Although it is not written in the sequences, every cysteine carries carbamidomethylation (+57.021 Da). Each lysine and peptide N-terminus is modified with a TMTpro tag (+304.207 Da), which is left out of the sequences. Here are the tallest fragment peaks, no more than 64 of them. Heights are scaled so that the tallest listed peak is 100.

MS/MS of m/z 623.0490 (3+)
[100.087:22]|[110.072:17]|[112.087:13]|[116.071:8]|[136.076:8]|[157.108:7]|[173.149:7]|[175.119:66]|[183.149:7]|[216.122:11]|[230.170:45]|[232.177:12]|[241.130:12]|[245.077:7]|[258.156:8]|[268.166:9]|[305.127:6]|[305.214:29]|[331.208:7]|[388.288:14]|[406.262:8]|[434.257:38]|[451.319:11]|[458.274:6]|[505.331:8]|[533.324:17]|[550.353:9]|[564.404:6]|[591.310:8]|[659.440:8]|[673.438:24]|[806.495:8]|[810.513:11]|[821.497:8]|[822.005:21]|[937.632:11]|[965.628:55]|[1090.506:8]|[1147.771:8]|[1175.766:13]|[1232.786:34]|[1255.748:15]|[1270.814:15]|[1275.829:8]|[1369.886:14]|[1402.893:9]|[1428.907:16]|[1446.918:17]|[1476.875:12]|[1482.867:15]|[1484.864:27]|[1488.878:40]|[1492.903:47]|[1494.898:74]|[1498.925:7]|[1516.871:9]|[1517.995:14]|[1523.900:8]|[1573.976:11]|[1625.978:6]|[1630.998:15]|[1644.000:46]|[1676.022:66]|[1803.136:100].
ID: EVKPLGLTVM[Oxidation]R
Probability: 99%
Could also be: none
Formula: C71[13C]14H149N17[15N]4O22S
Precursor error: -0.3 ppm
Bonds covered: 8 of 10
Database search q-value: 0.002
Protein: Phytanoyl-CoA dioxygenase, peroxisomal (PHYH, O14832)
Taxon: Homo sapiens
Measured neutral mass: 1866.125 Da
Order not fixed by the main ion series: P4-L5, V9-M10
Ion assignments:
112.087  imm. R-NH3
157.108  y1-H2O
175.119  y1
258.156  y2-CH4SO
268.166  internal PLG
305.127  y2-NH3
305.214  intact tag
406.262  a1
434.257  b1
458.274  y4-CH4SO
505.331  a2
533.324  b2
673.438  b7 2+
937.632  a3
965.628  b3
1147.771  a5
1175.766  b5
1232.786  b6
1270.814  y9-CH4SO
1369.886  y10-CH4SO
1428.907  b8-H2O
1446.918  b8

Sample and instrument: The sample analysed here came from Homo sapiens. Recorded for this sample: strain: HepaRG. Digestion of the proteins employed trypsin.